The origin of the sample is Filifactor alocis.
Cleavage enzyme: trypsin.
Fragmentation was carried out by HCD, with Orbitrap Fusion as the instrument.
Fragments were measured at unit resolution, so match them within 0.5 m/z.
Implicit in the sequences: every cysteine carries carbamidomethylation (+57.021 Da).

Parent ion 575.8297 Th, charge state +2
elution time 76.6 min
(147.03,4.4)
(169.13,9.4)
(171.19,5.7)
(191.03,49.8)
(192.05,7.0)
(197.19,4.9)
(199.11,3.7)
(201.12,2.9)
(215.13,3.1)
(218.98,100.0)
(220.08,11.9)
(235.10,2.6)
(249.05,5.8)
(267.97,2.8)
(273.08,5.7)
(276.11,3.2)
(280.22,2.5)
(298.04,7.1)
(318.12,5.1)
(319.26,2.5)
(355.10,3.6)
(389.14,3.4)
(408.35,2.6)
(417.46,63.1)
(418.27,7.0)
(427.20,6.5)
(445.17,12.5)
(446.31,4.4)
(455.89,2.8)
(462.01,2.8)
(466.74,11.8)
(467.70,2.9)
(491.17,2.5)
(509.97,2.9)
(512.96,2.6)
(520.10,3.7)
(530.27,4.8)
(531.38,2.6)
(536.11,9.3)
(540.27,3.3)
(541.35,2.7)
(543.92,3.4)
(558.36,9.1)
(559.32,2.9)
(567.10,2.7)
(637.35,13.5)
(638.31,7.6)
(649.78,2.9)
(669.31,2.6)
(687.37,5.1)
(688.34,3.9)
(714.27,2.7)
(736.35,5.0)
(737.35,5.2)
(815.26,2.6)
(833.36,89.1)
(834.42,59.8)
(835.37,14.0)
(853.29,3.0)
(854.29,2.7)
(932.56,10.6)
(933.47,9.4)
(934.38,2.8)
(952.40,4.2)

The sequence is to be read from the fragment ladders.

Neutral mass 1149.645 Da (precursor m/z 575.8297, 2+).

y series (read from the C-terminus; start 19.018, water plus a proton):
y1 147.03: +128.01 = K/Q
y2 276.11: +129.08 = E
y3 389.14: +113.03 = L/I
y4 536.11: +146.97 = F
y5 637.35: +101.24 = T
y6 736.35: +99.00 = V
y7 833.36: +97.01 = P
y8 932.56: +99.20 = V
Final y -> MH+: 218.09 = maybe A + F, or A + M(+15.99), or M + S; order not shown

b ladder from the N-terminus, baseline proton = 1.007:
b2 218.98: +217.97 = maybe A + F, or A + M(+15.99), or M + S; order not shown
b3 318.12: +99.14 = V

Reading, N- to C-terminus: {217.97}VPVTFLE(K/Q) (unresolved stretches are given as masses). Leu and Ile weigh the same, so both are written L.

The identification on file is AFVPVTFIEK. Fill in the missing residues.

- AF: calculated 218.106, observed 217.97
Total: 1149.643 Da calculated, 1149.645 Da from the precursor.

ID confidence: 99%
Fragment assignments:
m/z 147.03: y1
m/z 276.11: y2
m/z 389.14: y3
m/z 536.11: y4
m/z 637.35: y5
m/z 736.35: y6
m/z 833.36: y7
m/z 417.46: y7++
m/z 932.56: y8
m/z 466.74: y8++
m/z 218.98: b2
m/z 318.12: b3
m/z 201.12: b2-H2O
m/z 191.03: a2
m/z 834.42: y7 isotope